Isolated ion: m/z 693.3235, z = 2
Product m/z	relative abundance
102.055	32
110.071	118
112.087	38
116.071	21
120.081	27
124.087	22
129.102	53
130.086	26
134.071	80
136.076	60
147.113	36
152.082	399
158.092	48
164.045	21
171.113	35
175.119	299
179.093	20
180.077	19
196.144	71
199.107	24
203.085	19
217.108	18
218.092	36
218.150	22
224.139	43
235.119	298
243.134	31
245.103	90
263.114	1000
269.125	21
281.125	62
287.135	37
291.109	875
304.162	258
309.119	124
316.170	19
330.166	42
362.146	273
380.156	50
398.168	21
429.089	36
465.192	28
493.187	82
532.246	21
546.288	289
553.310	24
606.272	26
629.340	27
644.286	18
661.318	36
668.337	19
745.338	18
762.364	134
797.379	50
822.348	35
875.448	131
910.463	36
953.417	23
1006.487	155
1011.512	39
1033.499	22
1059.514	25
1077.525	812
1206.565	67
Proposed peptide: (+42.01)-HEAMITDLEER
How sure: confident
Elemental formula: C57H92N16O22S
Calculated monoisotopic mass: 1384.6293 Da
Cleavages seen: 9 of 10
From protein: Myosin-9 (MYH9, P35579)
Protein positions: 1025-1035
Precursor neutral mass: 1384.632 Da
Order taken from the database: L8-E9
Peak assignments:
291.11 b2-H2O
1077.53 y9
152.08 a1
175.12 y1
546.29 y4
362.15 b3-H2O
304.16 y2
1006.49 y8
762.36 y6
875.45 y7
309.12 b2
110.07 imm. H
493.19 b4-H2O
1206.57 y10
281.13 a2
380.16 b3
158.09 y1-NH3
330.17 int ITD
112.09 imm. R-NH3
287.14 y2-NH3
661.32 y5
822.35 b7-H2O
102.06 imm. E
243.13 int LE
606.27 b10²⁺
1059.51 y9-H2O
180.08 b1
203.09 int AM
316.17 int AMI
745.34 y6-NH3
644.29 y5-NH3

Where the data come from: The sample under study is from Homo sapiens. The enzyme used for digestion was trypsin. Fragmentation technique: HCD.